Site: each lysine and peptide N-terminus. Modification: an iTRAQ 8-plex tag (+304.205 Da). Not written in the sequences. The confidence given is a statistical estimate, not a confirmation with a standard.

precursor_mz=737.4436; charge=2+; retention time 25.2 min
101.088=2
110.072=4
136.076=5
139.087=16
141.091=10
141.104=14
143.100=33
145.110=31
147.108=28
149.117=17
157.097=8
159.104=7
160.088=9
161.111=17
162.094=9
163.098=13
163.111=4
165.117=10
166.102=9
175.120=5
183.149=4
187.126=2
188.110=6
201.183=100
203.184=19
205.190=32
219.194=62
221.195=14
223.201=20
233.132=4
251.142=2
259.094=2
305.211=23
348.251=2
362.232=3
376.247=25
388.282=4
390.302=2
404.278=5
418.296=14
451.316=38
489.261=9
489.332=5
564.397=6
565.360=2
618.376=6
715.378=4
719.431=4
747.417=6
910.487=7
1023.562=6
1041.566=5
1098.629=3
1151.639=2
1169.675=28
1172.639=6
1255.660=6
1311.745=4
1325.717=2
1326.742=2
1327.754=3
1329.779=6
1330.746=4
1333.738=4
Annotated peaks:
- 451.316: y1+ +K
- 564.397: y2+ +L
- 1098.629: y6+
- 376.247: b1+ +A
- 489.332: b2+ +I
- 618.376: b3+ +E
- 747.417: b4+ +E
- 910.487: b5+ +Y
- 1023.562: b6+ +L
- 348.251: a1+
- 136.076: imm(Y)
- 305.211: whole tag
Candidate: AIEEYLK [fairly high, 90%]
Modifications: only the fixed ones
Formula: C54[13C]14H112N14[15N]2O19
Calculated mass: 1472.8700 Da
Measured neutral mass: 1472.873 Da
Stretches of unproven order: none

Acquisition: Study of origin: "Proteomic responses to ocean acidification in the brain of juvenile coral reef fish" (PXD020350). The sample was obtained from Acanthochromis polyacanthus. Recorded for this sample: material: whole brain; time: juvenile, 5 weeks old; extract: protein, tryptic peptides, SCX fractionated; mixed channels: control and elevated CO2 (short-term, long-term, inter-generational) for sensitive and tolerant parental phenotypes. Digestion was done with trypsin. What were the spectra measured on? Q Exactive HF.